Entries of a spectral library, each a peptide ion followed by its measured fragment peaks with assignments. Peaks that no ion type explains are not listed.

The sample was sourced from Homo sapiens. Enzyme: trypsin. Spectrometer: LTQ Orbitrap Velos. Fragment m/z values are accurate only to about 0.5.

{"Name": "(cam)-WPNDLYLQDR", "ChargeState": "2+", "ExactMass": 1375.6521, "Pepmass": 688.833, "ions": [
  {"mz": 216.11, "ab": 12, "ann": "a(1)"},
  {"mz": 290.19, "ab": 10, "ann": "y(2)"},
  {"mz": 401.31, "ab": 4, "ann": "y(3)-NH3"},
  {"mz": 418.30, "ab": 35, "ann": "y(3)"},
  {"mz": 419.31, "ab": 5, "ann": "y(3) iso1"},
  {"mz": 531.32, "ab": 90, "ann": "y(4)"},
  {"mz": 532.32, "ab": 17, "ann": "y(4) iso1"},
  {"mz": 567.49, "ab": 38, "ann": "y(9)++"},
  {"mz": 570.31, "ab": 15, "ann": "b(4)"},
  {"mz": 694.44, "ab": 100, "ann": "y(5)"},
  {"mz": 695.47, "ab": 25, "ann": "y(5) iso1"},
  {"mz": 807.49, "ab": 38, "ann": "y(6)"},
  {"mz": 808.63, "ab": 11, "ann": "y(6) iso1"},
  {"mz": 922.53, "ab": 23, "ann": "y(7)"},
  {"mz": 923.62, "ab": 13, "ann": "y(7) iso1"},
  {"mz": 959.69, "ab": 6, "ann": "b(7)"},
  {"mz": 1019.63, "ab": 6, "ann": "y(8)-NH3"},
  {"mz": 1020.56, "ab": 5, "ann": "y(8)-NH3 iso1"},
  {"mz": 1133.63, "ab": 66, "ann": "y(9)"},
  {"mz": 1134.69, "ab": 36, "ann": "y(9) iso1"}
]}
Confidence: probable